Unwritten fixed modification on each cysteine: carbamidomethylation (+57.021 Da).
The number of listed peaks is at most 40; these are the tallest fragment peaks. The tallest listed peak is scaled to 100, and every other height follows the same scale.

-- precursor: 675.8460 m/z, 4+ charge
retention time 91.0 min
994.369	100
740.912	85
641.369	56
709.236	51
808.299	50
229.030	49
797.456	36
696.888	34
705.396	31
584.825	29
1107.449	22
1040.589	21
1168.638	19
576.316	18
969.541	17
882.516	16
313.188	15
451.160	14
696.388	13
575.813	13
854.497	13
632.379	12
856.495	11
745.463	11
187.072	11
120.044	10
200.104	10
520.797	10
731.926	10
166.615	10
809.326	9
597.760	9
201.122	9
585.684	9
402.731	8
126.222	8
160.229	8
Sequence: SN[Ammonia-loss]HEEEVADLLAQIQASHITVERK (prob. 0.70)
Observed mass: 2699.355 Da
Ions assigned:
994.369 → b9
740.912 → y13^2
641.369 → y11^2
709.236 → b6
808.299 → b7
797.456 → y14^2
696.888 → y12-17^2
705.396 → y12^2
584.825 → y10^2
1107.449 → b10
1040.589 → y9
1168.638 → y10
576.316 → y10-17^2
969.541 → y8
882.516 → y7
313.188 → internal-LAQ
451.160 → b4
696.388 → y12-18^2
575.813 → y10-18^2
632.379 → y5
745.463 → y6
187.072 → internal-AD
200.104 → internal-AQ
520.797 → y9^2
201.122 → internal-TV

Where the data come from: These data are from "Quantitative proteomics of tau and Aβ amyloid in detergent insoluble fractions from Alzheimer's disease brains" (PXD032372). Source organism: Homo sapiens. Experimental condition: material: frontal cortex; clinical group: Alzheimer's disease. Protease: trypsin. Spectra from Orbitrap Eclipse, fragmentation method HCD.